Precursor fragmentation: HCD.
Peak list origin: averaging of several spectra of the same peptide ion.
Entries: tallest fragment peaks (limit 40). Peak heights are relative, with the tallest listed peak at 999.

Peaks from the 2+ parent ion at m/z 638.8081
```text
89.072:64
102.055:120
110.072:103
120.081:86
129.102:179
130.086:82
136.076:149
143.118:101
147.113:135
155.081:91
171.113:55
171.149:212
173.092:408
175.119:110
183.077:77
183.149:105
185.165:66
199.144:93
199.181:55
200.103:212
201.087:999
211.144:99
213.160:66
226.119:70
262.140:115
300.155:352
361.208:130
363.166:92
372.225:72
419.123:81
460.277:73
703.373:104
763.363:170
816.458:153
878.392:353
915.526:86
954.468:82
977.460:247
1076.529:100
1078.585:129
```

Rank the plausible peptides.
#1 AEVVDGMDVVDK: 0.99

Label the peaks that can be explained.
102.055 is E immonium; 129.102 is y1-H2O; 130.086 is y1-NH3; 147.113 is y1; 171.149 is internal VV-CO; 173.092 is a2; 183.077 is b2-H2O; 199.144 is internal VV; 201.087 is b2; 262.140 is y2; 300.155 is b3; 361.208 is y3; 419.123 is internal DGMD; 460.277 is y4; 763.363 is y7; 878.392 is y8; 977.460 is y9; 1076.529 is y10

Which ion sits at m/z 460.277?
m/z 460.277 = y4; the last 4 residues (VVDK), charge 1+.